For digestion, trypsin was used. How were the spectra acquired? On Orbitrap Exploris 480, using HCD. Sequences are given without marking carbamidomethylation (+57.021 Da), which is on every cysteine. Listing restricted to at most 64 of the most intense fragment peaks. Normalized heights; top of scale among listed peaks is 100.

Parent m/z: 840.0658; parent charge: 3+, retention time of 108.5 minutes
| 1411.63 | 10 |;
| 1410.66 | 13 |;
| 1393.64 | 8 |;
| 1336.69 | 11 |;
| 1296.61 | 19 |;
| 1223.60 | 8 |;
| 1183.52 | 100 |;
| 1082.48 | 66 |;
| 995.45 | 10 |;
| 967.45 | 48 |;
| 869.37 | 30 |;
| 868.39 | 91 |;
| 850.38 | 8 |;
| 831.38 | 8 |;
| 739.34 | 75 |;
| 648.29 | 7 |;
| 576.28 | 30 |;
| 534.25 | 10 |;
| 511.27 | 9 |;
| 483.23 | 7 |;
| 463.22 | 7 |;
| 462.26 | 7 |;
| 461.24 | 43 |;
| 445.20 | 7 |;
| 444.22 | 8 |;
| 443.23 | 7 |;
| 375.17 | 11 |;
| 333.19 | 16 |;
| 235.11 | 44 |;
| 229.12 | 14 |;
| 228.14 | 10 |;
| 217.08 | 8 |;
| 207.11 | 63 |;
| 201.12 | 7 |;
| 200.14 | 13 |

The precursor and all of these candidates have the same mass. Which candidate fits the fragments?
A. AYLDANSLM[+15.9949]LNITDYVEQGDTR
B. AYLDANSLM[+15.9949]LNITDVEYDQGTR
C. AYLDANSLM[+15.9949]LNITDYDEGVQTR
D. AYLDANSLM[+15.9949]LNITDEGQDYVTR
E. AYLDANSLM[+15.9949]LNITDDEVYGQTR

Select B (AYLDANSLM[+15.9949]LNITDVEYDQGTR).

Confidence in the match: 0.99
Explained peaks: 333.19 = y3 +GTR; 461.24 = y4 +Q; 576.28 = y5 +D; 739.34 = y6 +Y; 868.39 = y7 +E; 967.45 = y8 +V; 1082.48 = y9 +D; 1183.52 = y10 +T; 1296.61 = y11 +I; 1410.66 = y12 +N; 235.11 = b2 +AY; 463.22 = b4 +LD; 534.25 = b5 +A; 995.45 = b9; 443.23 = y4-H2O; 444.22 = y4-NH3; 850.38 = y7-H2O; 1393.64 = y12-NH3; 831.38 = b8-NH3; 207.11 = a2; 200.14 = int. LN-CO; 201.12 = int. SL; 217.08 = int. TD; 228.14 = int. LN; 229.12 = int. LD; 375.17 = int. M[+15.9949]LN; 445.20 = int. TDVE